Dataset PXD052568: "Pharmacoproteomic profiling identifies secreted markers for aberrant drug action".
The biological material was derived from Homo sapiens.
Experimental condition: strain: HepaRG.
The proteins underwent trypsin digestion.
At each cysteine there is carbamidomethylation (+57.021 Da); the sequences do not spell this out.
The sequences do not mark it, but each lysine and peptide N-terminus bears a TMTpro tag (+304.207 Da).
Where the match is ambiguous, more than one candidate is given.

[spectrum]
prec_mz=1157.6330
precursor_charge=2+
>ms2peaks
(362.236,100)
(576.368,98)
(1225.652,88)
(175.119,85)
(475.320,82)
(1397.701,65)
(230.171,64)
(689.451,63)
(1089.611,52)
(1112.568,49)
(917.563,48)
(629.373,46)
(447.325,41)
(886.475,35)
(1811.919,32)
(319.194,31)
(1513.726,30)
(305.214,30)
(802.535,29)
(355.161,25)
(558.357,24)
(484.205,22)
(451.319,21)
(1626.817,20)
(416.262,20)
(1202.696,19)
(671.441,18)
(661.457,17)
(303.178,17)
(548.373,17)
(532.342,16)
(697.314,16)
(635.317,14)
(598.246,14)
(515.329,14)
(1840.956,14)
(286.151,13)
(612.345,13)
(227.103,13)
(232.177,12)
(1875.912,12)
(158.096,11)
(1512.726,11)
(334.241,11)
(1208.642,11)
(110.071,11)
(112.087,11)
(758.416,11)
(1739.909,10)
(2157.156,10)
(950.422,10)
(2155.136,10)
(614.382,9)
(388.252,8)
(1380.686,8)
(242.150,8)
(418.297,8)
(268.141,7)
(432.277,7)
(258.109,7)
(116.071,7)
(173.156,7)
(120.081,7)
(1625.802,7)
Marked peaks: 175.12 (y_1), 303.18 (y_2), 416.26 (y_3), 515.33 (y_4), 629.37 (y_5), 758.42 (y_6), 886.48 (y_7), 1112.57 (y_9), 1225.65 (y_10), 1397.70 (y_12), 1512.73 (y_13), 1625.80 (y_14), 362.24 (b_1), 475.32 (b_2), 576.37 (b_3), 689.45 (b_4), 802.54 (b_5), 917.56 (b_6), 1089.61 (b_8), 1202.70 (b_9), 286.15 (y_2-NH3), 612.35 (y_5-NH3), 1380.69 (y_12-NH3), 558.36 (b_3-H2O), 671.44 (b_4-H2O), 334.24 (a_1), 447.33 (a_2), 548.37 (a_3), 661.46 (a_4), 227.10 (internal-PE), 242.15 (internal-LQ), 258.11 (internal-EQ), 355.16 (internal-PEQ), 484.21 (internal-PEQE), 598.25 (internal-PEQEN), 697.31 (internal-PEQENV), 112.09 (immonium R-NH3), 305.21 (tag ion)
Peptide matches:
* GLTLLDGDLPEQENVLQR - very high
Chemical formula: C94[13C]7H169N25[15N]2O34 | Error: +0.6 ppm | Intensity explained: 76% | Bond coverage: 15 of 17 | Protein match: Perilipin-1 (PLIN1, O60240) | Protein positions: 6-23 | Measured neutral mass: 2313.251 Da